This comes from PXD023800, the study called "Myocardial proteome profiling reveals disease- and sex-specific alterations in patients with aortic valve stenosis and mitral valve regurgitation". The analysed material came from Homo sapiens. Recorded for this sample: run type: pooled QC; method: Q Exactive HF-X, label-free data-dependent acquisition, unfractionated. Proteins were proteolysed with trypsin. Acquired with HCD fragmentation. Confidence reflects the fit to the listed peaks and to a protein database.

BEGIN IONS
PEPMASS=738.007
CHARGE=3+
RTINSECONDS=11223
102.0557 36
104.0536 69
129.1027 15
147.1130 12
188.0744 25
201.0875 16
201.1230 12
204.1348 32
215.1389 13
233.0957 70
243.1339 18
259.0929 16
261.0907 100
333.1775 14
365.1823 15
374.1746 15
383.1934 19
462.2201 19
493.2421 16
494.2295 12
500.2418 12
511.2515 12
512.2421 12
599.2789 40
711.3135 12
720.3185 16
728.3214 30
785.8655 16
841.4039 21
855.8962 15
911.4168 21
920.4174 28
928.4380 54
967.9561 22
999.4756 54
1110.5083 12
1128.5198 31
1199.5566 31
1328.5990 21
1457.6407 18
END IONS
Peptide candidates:
* MELQS(-18.01)ALEEAEASLEHEEGK, 0.85
Mods: dehydration on S5
Chemical formula: C92H146N24O37S
Calculated monoisotopic mass: 2211.0001 Da
Bond coverage: 17 of 19
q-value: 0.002
Protein match: Myosin-7 (MYH7, P12883)
Protein positions: 1538-1557
Taxon: Homo sapiens
Residues whose order the peaks leave open: M1-E2, S5-A6
Annotation:
m/z 102.0557: imm(E)
m/z 104.0536: imm(M)
m/z 129.1027: y1-H2O
m/z 147.1130: y1
m/z 201.0875: EA internal
m/z 201.1230: SL internal
m/z 204.1348: y2
m/z 215.1389: EL-CO internal
m/z 233.0957: a2
m/z 243.1339: EL internal
m/z 259.0929: EE internal
m/z 261.0907: b2
m/z 333.1775: y3
m/z 374.1746: b3
m/z 383.1934: S(-18.01)ALE internal
m/z 462.2201: y4
m/z 500.2418: y9++
m/z 599.2789: y5
m/z 720.3185: y13-H2O++
m/z 728.3214: y6
m/z 785.8655: y14++
m/z 841.4039: y7
m/z 855.8962: y16++
m/z 911.4168: y8-NH3
m/z 928.4380: y8
m/z 967.9561: y18-NH3++
m/z 999.4756: y9
m/z 1110.5083: y10-H2O
m/z 1128.5198: y10
m/z 1199.5566: y11
m/z 1328.5990: y12
m/z 1457.6407: y13